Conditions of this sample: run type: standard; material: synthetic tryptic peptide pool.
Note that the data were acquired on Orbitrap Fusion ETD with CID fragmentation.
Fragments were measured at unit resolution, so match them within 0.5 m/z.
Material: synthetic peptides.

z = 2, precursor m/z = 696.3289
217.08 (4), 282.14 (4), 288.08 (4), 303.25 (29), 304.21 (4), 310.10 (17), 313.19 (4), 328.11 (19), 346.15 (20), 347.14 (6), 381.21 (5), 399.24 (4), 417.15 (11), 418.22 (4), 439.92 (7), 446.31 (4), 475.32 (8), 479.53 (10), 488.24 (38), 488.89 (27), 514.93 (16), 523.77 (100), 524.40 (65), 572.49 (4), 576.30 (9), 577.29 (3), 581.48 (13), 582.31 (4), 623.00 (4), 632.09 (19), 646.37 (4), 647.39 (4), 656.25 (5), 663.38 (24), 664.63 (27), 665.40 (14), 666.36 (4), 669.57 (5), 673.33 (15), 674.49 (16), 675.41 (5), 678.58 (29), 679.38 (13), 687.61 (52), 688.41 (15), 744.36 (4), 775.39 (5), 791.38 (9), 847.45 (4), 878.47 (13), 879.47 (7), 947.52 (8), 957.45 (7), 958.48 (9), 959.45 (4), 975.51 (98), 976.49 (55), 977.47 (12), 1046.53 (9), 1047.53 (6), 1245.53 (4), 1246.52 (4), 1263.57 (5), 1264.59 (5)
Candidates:
1. (+42.01)-STDAPSQSTGDRK (prob. 85%)
2. another sequence or form (prob. 15%)
Mods: acetylation on the N-terminus; Molecular formula: C54H90N18O25; Monoisotopic mass: 1390.6325 Da; Precursor mass error: +7.8 ppm; Bonds covered: 11 of 12; Order not fixed by the main ion series: G10-D11
Assignments: 303.25 = y2, 475.32 = y4, 576.30 = y5, 663.38 = y6, 791.38 = y7, 878.47 = y8, 439.92 = y8++, 975.51 = y9, 488.24 = y9++, 1046.53 = y10, 523.77 = y10++, 581.48 = y11++, 632.09 = y12++, 346.15 = b3, 417.15 = b4, 1245.53 = b12, 646.37 = y6-NH3, 958.48 = y9-NH3, 514.93 = y10-H2O++, 328.11 = b3-H2O, 399.24 = b4-H2O, 687.61 = precursor-H2O++, 577.29 = y5 iso1, 879.47 = y8 iso1, 959.45 = y9-NH3 iso1, 976.49 = y9 iso1, 1047.53 = y10 iso1